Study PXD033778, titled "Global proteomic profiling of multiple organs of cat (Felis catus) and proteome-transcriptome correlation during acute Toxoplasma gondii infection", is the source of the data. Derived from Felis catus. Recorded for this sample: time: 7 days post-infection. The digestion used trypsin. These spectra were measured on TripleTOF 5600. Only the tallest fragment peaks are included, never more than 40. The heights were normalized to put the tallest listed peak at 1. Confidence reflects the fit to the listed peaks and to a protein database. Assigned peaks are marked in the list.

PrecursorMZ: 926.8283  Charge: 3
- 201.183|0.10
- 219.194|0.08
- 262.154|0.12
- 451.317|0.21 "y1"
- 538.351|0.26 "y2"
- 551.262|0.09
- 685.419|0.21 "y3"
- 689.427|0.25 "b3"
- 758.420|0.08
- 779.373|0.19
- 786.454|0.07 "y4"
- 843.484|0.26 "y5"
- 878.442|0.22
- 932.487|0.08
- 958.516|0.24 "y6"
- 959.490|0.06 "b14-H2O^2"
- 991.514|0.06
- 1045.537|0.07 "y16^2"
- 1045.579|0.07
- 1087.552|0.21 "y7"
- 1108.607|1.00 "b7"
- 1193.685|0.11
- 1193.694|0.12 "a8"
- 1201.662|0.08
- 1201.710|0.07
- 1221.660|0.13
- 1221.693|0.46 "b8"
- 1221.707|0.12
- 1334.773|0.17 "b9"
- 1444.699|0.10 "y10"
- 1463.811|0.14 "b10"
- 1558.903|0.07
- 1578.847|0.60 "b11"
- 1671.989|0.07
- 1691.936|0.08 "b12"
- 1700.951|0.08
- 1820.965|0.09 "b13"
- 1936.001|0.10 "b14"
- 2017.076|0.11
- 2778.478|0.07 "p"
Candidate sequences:
1. [iTRAQ8plex]-RLDFTGNLIEDIEDGTFSK[iTRAQ8plex] (0.99)
PTMs: an iTRAQ 8-plex tag on the N-terminus and an iTRAQ 8-plex tag on K19; Elemental formula: C109[13C]14H196N30[15N]2O40; Calculated monoisotopic mass: 2777.4697 Da; Precursor mass error: -2.4 ppm; Intensity explained: 71%; Backbone bonds with an ion: 13 of 18; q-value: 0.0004; Protein match: Mimecan (OGN, A0ABI7X2D5); Location: 147-165; Neutral mass: 2777.463 Da